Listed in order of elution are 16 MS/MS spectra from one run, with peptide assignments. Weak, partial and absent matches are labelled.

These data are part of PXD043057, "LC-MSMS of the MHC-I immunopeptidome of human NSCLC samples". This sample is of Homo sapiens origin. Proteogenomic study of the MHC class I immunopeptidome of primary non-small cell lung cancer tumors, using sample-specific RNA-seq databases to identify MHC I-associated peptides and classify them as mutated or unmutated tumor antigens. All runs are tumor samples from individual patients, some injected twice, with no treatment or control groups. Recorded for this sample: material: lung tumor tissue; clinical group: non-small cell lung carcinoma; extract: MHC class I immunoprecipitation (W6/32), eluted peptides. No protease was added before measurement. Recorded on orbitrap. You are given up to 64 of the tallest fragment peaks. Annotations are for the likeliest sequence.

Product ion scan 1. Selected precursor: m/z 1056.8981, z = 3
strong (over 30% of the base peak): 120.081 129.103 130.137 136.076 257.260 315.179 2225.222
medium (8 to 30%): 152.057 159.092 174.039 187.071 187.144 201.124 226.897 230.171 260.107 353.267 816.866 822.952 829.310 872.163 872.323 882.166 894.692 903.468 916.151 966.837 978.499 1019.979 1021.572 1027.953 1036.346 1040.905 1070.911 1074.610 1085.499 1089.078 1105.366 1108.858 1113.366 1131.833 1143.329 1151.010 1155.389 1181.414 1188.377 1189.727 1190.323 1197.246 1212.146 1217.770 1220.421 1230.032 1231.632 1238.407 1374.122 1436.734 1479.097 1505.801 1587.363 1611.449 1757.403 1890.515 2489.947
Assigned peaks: none made
Plausible peptides: unassigned

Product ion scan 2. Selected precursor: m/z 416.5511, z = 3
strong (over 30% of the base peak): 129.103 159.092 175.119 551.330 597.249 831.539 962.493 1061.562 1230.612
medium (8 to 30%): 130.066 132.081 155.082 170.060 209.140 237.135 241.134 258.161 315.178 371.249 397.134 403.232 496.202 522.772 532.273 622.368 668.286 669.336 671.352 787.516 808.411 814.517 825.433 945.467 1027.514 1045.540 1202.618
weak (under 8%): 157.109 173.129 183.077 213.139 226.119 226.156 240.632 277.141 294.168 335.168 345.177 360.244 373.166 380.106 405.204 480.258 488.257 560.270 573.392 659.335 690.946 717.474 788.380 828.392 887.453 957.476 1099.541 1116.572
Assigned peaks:
157.109	y1-H2O
159.092	imm(W)
175.119	y1
209.140	internal VH-CO
237.135	internal VH
258.161	a2
294.168	internal HR
335.168	y5 2+
403.232	y3
405.204	b3-H2O
522.772	y8-NH3 2+
532.273	y4
560.270	internal HRHE
669.336	y5
808.411	y6-NH3
825.433	y6
828.392	b6-NH3
945.467	y7-NH3
962.493	y7
1061.562	y8
Plausible peptides:
1. WVHRHEVER 99%
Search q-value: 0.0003

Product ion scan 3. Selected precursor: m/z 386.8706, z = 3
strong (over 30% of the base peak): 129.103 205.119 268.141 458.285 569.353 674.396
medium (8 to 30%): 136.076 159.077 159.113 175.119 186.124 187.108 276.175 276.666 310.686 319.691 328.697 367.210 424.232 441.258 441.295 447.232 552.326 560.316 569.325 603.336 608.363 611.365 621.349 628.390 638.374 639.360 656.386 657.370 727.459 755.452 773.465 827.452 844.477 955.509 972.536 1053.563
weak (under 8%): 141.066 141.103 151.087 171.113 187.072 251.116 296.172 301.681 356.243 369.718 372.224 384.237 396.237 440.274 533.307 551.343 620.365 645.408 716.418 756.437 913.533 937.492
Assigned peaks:
159.077	a2
175.119	y1
187.072	b2
447.232	y4
560.316	y5
716.418	y6
827.452	y7-NH3
844.477	y7
955.509	y8-NH3
972.536	y8
Plausible peptides:
1. DAQQRLGQSR 90%
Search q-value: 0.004

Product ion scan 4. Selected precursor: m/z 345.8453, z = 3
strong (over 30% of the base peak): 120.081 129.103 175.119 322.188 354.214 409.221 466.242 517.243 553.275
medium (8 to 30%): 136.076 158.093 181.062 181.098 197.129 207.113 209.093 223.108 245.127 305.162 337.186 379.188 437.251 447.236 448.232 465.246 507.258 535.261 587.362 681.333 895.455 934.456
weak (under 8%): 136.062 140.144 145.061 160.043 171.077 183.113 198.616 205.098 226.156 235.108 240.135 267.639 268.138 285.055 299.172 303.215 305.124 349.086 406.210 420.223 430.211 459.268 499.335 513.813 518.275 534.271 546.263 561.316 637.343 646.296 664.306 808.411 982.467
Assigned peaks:
120.081	imm(F)
145.061	internal SG
158.093	y1-NH3
175.119	y1
207.113	internal SF-CO
209.093	b2-H2O
226.156	internal PK
235.108	internal SF
268.138	y5-H2O 2+
305.162	y2-NH3
322.188	y2
337.186	b3-H2O
354.214	internal PKQ
409.221	y3
448.232	y4-H2O
465.246	b4-H2O
466.242	y4
535.261	y5-H2O
553.275	y5
664.306	y6-NH3
681.333	y6
Plausible peptides:
1. EPKQSGSFR 99%
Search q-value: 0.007

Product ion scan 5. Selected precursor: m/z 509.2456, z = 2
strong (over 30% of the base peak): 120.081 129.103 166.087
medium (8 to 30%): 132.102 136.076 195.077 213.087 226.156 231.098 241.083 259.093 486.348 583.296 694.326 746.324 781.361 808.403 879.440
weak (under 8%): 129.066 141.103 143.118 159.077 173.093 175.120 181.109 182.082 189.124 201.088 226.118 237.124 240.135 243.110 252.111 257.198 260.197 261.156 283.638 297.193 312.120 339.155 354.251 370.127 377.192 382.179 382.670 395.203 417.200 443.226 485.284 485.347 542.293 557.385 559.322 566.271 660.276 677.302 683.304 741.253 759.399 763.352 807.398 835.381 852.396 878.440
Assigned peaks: none made
Plausible peptides: not identified
Some peaks fit a peptide that may have been co-isolated: KEHNGQSAF (2+, m/z 509.24): y1 166.087, y2 237.124, b3 395.203, b5 566.271, b6 694.326, b7 781.361, b8 852.396

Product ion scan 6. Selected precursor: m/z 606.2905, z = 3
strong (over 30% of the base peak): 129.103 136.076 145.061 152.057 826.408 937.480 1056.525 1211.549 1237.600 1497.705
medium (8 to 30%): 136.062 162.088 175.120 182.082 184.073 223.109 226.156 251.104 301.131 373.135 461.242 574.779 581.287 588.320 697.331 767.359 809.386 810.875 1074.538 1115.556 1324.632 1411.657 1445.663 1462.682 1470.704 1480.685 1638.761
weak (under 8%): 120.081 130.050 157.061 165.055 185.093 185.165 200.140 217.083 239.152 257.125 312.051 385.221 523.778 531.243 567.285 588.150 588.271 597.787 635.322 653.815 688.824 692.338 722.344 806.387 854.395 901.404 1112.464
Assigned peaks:
130.050	b1
136.076	imm(Y)
145.061	y2-H2O
385.221	b3
635.322	b5
653.815	b11-H2O 2+
697.331	b12-H2O 2+
722.344	b6
809.386	b7
937.480	b8
1056.525	b9-H2O
1074.538	b9
1237.600	b10
1324.632	b11
1411.657	b12
1480.685	b13-H2O
Plausible peptides:
1. [Acetyl]-SVRYSSSKHYSSSRSG 95%
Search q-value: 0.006

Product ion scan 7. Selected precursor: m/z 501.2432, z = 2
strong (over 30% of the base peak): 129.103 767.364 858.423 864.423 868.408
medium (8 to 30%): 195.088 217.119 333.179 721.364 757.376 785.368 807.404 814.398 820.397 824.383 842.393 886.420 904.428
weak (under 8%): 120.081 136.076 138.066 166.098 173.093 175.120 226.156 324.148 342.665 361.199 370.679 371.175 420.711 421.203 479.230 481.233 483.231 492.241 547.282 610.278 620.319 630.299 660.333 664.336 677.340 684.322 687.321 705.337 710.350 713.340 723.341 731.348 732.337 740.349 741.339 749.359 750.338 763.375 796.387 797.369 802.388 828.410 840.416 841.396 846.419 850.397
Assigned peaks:
120.081	imm(F)
195.088	b2
217.119	y2
324.148	b3-H2O
342.665	b6 2+
361.199	internal GFR
481.233	b4-NH3
492.241	p-H2O 2+
610.278	b5-NH3
660.333	y6
684.322	b6
757.376	a7
767.364	b7-H2O
785.368	b7
807.404	y7
846.419	y8-H2O
858.423	a8
864.423	y8
868.408	b8-H2O
886.420	b8
Plausible peptides:
1. HGFREGTTP 95%
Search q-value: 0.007

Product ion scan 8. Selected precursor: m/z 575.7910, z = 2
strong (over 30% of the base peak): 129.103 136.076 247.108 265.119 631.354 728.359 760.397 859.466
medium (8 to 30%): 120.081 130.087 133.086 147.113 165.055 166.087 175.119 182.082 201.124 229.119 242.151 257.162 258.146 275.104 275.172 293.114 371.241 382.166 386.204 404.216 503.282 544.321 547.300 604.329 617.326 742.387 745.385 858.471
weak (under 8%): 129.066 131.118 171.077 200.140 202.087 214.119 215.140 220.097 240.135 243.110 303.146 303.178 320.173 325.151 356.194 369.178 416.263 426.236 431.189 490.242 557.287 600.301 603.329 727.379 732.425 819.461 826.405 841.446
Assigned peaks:
129.103	y1-H2O
130.087	y1-NH3
136.076	imm(Y)
147.113	y1
257.162	y2-H2O
258.146	y2-NH3
265.119	a2
275.104	b2-H2O
275.172	y2
293.114	b2
356.194	internal LQN
386.204	y3-H2O
404.216	y3
503.282	y4
600.301	y5-NH3
617.326	y5
727.379	y6-H2O
728.359	y6-NH3
745.385	y6
841.446	y7-NH3
858.471	y7
Plausible peptides:
1. EYLQNVEQK 99%
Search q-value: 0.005
Probable second peptide in the scan: EYVESQLQR (2+, m/z 576.29): y1 175.119, y2 303.178, y3 416.263, y4 544.321, y5 631.354, y6 760.397, y7 859.466

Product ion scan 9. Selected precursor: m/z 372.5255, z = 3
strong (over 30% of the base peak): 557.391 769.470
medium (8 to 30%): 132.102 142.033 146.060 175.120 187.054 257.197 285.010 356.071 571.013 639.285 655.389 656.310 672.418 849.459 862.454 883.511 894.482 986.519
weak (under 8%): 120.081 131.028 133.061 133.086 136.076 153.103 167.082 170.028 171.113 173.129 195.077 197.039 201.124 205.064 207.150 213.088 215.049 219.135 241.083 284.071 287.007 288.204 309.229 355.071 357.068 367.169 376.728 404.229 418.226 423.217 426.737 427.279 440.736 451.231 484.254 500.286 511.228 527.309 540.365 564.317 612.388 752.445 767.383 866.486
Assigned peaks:
175.120	y1
205.064	a2
213.088	internal PD
215.049	b2-H2O
288.204	y2
376.728	y6-NH3 2+
427.279	y3-NH3
540.365	y4-NH3
557.391	y4
655.389	y5-NH3
672.418	y5
752.445	y6-NH3
769.470	y6
866.486	y7-NH3
883.511	y7
986.519	y8
Plausible peptides:
1. ECNPDLRLR 99%
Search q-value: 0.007

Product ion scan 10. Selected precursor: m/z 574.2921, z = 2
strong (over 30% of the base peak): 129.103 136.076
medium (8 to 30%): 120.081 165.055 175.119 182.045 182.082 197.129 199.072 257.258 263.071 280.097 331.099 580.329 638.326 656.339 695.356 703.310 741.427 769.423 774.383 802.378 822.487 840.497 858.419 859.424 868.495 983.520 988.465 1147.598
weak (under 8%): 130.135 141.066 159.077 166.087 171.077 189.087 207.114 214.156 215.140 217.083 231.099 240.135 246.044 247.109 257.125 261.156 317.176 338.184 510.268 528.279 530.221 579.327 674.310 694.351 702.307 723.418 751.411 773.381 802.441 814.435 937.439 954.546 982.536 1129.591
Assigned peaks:
231.099	a2
263.071	y2-NH3
280.097	y2
510.268	b4-H2O
528.279	b4
638.326	b5-H2O
656.339	b5
741.427	a6
751.411	b6-H2O
769.423	b6
840.497	a7
868.495	b7
954.546	a8
982.536	b8
Plausible peptides:
1. EELRQLVNM[Oxidation] 90%
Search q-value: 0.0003

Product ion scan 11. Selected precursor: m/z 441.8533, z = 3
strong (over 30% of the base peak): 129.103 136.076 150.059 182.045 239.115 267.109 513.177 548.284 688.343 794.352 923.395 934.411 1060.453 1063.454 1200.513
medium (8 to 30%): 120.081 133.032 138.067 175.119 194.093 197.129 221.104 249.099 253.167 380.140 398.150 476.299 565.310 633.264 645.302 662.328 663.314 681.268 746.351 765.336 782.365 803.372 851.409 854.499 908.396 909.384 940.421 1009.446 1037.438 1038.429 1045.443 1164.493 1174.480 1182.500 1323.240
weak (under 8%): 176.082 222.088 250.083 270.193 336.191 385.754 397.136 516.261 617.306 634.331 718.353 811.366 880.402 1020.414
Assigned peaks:
136.076	imm(Y)
150.059	y1
239.115	a2
249.099	b2-H2O
267.109	b2
380.140	b3-H2O
398.150	b3
513.177	b4
516.261	internal MDIR
548.284	internal DIRY
681.268	y5-NH3
765.336	b6-NH3
782.365	b6
794.352	y6-NH3
908.396	y7-H2O
909.384	y7-NH3
1060.453	b8
Plausible peptides:
1. HEMDIRYDNM 99%
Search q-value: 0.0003

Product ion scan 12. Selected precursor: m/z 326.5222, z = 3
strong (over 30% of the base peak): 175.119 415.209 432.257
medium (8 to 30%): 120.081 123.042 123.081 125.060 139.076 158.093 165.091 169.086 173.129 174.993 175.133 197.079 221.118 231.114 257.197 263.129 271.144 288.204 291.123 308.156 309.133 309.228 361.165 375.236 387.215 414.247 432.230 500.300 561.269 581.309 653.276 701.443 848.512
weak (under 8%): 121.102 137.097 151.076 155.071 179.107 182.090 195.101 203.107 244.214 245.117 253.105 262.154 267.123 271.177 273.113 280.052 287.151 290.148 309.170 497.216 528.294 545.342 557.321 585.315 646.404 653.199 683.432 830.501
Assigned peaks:
120.081	imm(F)
158.093	y1-NH3
175.119	y1
271.177	y2-NH3
288.204	y2
375.236	y3
414.247	y4-H2O
415.209	b3-H2O
432.257	y4
528.294	b4-H2O
545.342	y5
585.315	b5-H2O
683.432	y6-H2O
701.443	y6
830.501	y7-H2O
848.512	y7
Plausible peptides:
1. EFRIGSLR 99%
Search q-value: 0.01

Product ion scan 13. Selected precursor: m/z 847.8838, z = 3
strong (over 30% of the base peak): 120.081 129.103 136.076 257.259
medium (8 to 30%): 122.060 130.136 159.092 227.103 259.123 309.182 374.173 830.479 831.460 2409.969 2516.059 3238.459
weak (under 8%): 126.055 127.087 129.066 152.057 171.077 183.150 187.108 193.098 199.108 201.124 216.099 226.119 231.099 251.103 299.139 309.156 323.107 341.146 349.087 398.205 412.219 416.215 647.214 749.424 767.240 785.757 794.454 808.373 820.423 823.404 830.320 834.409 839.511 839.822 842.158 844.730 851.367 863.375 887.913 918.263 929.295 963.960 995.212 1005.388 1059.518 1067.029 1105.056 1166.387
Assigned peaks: none made
Plausible peptides: no peptide assigned

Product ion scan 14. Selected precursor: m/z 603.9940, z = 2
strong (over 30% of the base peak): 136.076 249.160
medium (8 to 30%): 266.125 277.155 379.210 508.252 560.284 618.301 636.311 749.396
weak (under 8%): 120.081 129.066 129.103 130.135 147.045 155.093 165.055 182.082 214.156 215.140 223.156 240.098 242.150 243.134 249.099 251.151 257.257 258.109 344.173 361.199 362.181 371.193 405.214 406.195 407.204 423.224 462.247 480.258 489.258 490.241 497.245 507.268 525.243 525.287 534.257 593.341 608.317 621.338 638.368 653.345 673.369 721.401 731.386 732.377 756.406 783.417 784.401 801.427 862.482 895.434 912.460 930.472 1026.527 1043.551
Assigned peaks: none made
Plausible peptides: not identified

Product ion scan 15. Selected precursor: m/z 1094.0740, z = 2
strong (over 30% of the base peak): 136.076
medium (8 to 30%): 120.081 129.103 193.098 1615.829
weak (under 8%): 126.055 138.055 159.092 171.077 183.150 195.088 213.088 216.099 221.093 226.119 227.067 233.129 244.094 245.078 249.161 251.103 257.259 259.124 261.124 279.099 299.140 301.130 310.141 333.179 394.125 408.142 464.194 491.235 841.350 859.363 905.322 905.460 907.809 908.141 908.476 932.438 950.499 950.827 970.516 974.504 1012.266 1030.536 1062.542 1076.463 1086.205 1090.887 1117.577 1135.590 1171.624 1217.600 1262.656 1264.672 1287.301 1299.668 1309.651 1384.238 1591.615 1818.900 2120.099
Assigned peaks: none made
Plausible peptides: unassigned

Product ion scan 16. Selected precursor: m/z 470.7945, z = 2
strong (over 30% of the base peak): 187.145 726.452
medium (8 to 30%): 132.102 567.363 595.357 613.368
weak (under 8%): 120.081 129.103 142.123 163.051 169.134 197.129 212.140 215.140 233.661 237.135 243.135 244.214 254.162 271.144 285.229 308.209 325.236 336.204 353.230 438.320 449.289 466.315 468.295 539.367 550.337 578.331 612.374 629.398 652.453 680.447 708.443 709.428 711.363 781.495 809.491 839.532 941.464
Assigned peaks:
132.102	y1
187.145	a2
197.129	b2-H2O
215.140	b2
243.135	y2-H2O
254.162	internal PR
353.230	internal PRV
466.315	internal LPRV
468.295	b4
539.367	a5
550.337	b5-NH3
567.363	b5
595.357	internal PRVLE
612.374	y5-NH3
629.398	y5
652.453	a6
680.447	b6
708.443	y6-H2O
709.428	y6-NH3
726.452	y6
781.495	a7
809.491	b7
839.532	y7
Plausible peptides:
1. TLPRVLEI 99%
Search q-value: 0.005